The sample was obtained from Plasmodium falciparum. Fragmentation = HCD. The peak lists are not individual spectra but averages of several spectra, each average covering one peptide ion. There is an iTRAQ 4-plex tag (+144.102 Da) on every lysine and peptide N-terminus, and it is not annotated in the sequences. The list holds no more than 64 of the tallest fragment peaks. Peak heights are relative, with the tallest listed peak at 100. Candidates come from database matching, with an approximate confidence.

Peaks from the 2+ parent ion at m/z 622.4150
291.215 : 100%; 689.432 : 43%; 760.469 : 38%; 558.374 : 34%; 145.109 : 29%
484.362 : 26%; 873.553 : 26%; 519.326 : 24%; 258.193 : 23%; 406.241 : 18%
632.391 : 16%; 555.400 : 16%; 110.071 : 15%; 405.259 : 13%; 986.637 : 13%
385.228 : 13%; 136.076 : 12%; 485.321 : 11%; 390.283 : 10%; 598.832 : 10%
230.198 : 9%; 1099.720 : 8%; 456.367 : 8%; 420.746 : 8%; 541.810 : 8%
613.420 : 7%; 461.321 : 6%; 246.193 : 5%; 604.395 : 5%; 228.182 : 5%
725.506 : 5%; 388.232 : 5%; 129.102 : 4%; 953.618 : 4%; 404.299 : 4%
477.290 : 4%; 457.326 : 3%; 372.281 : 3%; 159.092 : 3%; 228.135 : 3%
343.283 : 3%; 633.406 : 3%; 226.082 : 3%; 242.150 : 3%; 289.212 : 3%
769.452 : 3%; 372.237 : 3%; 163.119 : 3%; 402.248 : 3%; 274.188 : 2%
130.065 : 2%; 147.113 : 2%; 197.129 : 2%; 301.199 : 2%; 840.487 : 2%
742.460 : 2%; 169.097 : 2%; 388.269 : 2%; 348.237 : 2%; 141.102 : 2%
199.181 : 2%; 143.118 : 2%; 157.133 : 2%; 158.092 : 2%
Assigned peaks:
| m/z | ion |
|---|---|
| 291.22 | y1 |
| 406.24 | y2 |
| 519.33 | y3 |
| 689.43 | y5 |
| 760.47 | y6 |
| 873.55 | y7 |
| 986.64 | y8 |
| 258.19 | b1 |
| 484.36 | b3 |
| 555.40 | b4 |
| 725.51 | b6 |
| 953.62 | b8 |
| 274.19 | y1-NH3 |
| 388.23 | y2-H2O |
| 742.46 | y6-H2O |
| 230.20 | a1 |
| 343.28 | a2 |
| 456.37 | a3 |
| 242.15 | internal LAG |
| 145.11 | whole tag |
Proposed sequence: LILAGLLDK 0.99
Theoretical neutral mass: 1242.8155 Da
Share of listed intensity explained: 61%